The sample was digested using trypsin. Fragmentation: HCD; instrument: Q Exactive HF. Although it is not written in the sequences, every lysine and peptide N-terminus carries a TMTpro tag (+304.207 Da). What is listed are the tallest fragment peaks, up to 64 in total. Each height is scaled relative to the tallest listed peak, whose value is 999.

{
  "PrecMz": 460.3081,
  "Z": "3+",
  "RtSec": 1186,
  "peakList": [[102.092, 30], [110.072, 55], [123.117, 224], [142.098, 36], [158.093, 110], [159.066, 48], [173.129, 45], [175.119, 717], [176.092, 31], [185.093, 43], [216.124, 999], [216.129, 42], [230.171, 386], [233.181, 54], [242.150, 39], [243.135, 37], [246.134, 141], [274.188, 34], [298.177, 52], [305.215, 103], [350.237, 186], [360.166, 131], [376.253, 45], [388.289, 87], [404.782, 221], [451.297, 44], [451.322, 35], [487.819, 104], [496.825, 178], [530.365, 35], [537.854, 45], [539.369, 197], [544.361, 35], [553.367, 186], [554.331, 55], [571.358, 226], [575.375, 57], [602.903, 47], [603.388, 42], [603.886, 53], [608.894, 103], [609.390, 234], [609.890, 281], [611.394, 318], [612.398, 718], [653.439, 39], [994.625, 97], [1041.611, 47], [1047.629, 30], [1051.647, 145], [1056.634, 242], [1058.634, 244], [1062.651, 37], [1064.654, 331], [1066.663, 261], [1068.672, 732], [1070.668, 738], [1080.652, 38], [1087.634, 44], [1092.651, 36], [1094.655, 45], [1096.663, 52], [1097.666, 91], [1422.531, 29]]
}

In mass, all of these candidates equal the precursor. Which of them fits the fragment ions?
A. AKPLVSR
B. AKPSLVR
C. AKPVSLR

Choice B (AKPSLVR). How many b and y ions match? 5 for A, 8 for B and 5 for C.

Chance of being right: 95%
Fragment ions: 175.119 (y1), 274.188 (y2), 571.358 (y5), 376.253 (b1), 404.782 (b2²⁺), 496.825 (b4²⁺), 553.367 (b5²⁺), 602.903 (b6²⁺), 158.093 (y1-NH3), 554.331 (y5-NH3), 487.819 (b4-H2O²⁺), 544.361 (b5-H2O²⁺), 305.215 (cleaved tag)